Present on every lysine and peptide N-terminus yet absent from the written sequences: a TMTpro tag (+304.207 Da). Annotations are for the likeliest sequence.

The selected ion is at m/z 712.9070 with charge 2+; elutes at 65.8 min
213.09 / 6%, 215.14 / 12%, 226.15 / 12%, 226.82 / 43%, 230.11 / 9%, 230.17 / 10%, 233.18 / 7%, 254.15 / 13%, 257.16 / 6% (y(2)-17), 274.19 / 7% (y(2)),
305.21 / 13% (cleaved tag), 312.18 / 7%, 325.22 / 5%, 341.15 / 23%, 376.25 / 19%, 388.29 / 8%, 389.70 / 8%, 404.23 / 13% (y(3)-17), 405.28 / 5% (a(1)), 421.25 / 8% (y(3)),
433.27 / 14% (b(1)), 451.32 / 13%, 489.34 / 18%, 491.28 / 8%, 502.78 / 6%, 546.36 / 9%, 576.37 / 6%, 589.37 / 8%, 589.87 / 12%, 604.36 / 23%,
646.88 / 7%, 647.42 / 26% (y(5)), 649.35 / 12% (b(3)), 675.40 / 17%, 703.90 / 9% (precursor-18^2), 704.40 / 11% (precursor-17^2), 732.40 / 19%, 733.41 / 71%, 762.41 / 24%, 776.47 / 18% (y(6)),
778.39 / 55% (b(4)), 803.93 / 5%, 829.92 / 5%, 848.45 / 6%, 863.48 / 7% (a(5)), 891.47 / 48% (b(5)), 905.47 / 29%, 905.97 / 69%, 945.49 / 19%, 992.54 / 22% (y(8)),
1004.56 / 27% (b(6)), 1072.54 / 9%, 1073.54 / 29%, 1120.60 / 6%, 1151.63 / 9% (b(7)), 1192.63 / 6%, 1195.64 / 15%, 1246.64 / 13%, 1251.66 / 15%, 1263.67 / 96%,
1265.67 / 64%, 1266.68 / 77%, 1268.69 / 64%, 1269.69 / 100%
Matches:
1) QSEEIIFVR (firm)
Modifications: only the fixed ones | Monoisotopic mass: 1423.7996 Da | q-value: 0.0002 | From protein: Cysteine desulfurase (csdB, Q6MRA3) | Position in protein: 87-95 | Observed mass: 1423.799 Da

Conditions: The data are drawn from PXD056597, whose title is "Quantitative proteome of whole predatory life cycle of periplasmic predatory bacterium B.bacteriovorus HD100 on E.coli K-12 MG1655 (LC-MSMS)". The origin of the sample is Bdellovibrio bacteriovorus HD100. Proteolytic enzyme: trypsin. MS instrument: Orbitrap Fusion Lumos.